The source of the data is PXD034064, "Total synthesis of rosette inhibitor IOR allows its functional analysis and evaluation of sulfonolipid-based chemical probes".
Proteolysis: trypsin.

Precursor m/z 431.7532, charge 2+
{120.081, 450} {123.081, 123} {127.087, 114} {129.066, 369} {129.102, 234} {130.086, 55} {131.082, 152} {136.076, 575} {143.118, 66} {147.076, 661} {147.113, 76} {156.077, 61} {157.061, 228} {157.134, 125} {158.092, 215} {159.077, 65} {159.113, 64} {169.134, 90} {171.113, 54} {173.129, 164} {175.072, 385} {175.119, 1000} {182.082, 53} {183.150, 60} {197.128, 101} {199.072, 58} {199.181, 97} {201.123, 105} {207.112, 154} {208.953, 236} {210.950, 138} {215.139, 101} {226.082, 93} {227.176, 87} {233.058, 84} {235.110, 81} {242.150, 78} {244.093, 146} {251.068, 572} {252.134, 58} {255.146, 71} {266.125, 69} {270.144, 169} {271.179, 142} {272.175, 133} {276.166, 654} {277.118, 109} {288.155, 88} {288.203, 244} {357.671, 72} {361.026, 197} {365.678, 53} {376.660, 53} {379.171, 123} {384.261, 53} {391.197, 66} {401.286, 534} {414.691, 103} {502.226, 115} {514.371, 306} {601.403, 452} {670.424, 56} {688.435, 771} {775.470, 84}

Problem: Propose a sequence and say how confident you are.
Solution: SSSSIILR
How sure: 99%

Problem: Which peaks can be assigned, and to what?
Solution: a2 147.076 | b2-H2O 157.061 | y1-NH3 158.092 | int(SI-CO) 173.129 | b2 175.072 | y1 175.119 | int(II-CO) 199.181 | int(SI) 201.123 | int(II) 227.176 | b3-H2O 244.093 | int(SSI-H2O) 270.144 | y2-NH3 271.179 | int(SSI) 288.155 | y2 288.203 | y3-NH3 384.261 | y3 401.286 | y4 514.371 | y5 601.403 | y6-H2O 670.424 | y6 688.435 | y7 775.470

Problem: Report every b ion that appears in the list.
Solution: b2.